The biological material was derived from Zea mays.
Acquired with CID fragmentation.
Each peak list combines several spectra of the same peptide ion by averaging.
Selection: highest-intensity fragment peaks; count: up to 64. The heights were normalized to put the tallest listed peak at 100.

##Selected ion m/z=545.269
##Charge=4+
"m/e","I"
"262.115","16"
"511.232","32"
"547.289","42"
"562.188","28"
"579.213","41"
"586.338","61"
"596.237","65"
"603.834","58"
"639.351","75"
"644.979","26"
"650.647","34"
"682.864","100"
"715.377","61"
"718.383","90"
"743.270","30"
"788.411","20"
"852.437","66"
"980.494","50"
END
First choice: FNNYGM[+15.9949]ASALIQHEWRPK 0.99
Modifications: oxidation on M6; Monoisotopic mass: 2177.0476 Da; Intensity explained: 84%
Peak identities: 586.34 (y4+), 715.38 (y5+), 852.44 (y6+), 980.49 (y7+), 547.29 (y8++), 603.83 (y9++), 639.35 (y10++), 682.86 (y11++), 718.38 (y12++), 262.12 (b2+), 596.24 (b5+), 743.27 (b6+), 579.21 (b5-NH3+)